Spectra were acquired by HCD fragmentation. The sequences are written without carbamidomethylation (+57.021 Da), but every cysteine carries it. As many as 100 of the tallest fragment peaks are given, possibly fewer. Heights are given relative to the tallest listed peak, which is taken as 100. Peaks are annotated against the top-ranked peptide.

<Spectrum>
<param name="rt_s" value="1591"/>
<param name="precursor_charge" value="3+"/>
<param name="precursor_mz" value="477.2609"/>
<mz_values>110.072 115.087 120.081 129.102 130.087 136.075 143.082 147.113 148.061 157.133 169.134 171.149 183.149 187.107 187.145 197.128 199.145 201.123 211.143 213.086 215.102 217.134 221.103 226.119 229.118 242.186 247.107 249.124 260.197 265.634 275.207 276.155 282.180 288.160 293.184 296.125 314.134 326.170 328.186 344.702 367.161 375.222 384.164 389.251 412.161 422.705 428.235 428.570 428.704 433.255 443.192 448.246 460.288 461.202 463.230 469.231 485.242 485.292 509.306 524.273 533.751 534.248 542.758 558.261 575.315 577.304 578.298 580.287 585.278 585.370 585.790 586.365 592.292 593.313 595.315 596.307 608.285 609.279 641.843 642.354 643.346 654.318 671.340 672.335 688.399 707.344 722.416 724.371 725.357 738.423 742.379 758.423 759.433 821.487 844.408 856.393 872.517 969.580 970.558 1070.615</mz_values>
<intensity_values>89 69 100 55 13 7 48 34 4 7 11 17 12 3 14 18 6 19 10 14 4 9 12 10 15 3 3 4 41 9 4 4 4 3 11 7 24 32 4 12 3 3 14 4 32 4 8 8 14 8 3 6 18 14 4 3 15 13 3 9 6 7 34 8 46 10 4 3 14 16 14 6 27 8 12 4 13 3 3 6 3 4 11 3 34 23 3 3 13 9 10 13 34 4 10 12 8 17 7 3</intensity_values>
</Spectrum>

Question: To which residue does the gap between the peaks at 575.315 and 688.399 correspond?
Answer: A residue mass of 113.084, that of leucine or isoleucine (L/I), matches the observed gap of 113.084.

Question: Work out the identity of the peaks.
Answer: 120.08 is immonium F, 129.10 is y1-H2O, 130.09 is y1-NH3, 147.11 is y1, 217.13 is a2, 275.21 is y2, 282.18 is int PLA, 288.16 is y5^2, 296.13 is int PDT-H2O, 314.13 is int PDT, 344.70 is y6^2, 389.25 is y3, 428.24 is y12^3, 428.57 is y12^3 M+1, 443.19 is b4-H2O, 460.29 is y4, 461.20 is b4, 485.29 is y9^2, 524.27 is int PDTPL, 558.26 is b5, 575.32 is y5, 641.84 is y12^2, 643.35 is a6, 671.34 is b6, 688.40 is y6, 724.37 is b7-H2O, 742.38 is b7, 759.43 is y7, 872.52 is y8, 969.58 is y9, 1070.62 is y10

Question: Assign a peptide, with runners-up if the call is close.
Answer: FPDTPLALDANKK
Confidence: 99%
Other contenders: none